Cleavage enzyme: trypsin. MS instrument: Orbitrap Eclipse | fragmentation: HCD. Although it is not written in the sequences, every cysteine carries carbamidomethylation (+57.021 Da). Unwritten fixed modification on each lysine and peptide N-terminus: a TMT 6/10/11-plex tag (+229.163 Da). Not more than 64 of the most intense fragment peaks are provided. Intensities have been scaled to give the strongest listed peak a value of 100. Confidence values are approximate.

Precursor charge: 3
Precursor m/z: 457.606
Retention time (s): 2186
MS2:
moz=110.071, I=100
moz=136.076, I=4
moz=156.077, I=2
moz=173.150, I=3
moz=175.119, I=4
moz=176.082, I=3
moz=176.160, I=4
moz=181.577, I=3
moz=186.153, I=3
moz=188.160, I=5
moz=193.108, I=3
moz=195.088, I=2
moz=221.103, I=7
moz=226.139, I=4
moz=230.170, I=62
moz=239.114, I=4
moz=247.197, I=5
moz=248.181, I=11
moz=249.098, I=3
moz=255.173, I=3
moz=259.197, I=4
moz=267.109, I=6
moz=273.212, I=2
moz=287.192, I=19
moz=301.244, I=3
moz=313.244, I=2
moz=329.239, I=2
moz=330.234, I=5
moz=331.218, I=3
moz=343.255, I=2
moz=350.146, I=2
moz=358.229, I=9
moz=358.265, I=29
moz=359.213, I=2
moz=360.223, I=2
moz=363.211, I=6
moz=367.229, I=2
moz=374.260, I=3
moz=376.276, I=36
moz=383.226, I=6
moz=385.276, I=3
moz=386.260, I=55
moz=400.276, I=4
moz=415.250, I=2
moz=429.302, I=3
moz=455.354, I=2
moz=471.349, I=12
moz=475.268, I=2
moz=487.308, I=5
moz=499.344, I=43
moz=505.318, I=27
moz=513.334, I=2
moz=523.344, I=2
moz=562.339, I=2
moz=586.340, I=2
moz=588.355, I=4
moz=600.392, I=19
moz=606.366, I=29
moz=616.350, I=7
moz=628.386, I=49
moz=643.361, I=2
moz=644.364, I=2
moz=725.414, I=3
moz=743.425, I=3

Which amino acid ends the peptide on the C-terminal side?
Lysine, written K.

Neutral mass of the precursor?
It is 1369.796 Da, since (m/z − 1.00728) × 3 gives that value.

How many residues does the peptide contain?
The peptide is 8 residues long.

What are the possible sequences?
1. GVLEHTEK	very high

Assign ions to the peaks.
110.071 → imm. H
230.170 → cleaved tag
386.260 → b2+
628.386 → b4+
499.344 → b3+
376.276 → y1+
606.366 → y3+
358.265 → a2+
505.318 → y2+
600.392 → a4+
287.192 → b1+
471.349 → a3+
221.103 → internal HT-H2O
363.211 → y4-H2O++
383.226 → b5++
267.109 → internal EH
487.308 → y2-H2O+
588.355 → y3-H2O+
239.114 → internal HT
259.197 → a1+
249.098 → internal EH-H2O
725.414 → y4-H2O+
743.425 → y4+

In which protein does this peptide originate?
Synaptosomal-associated protein 29 (Snap29, Q9ERB0), residues 86 to 93.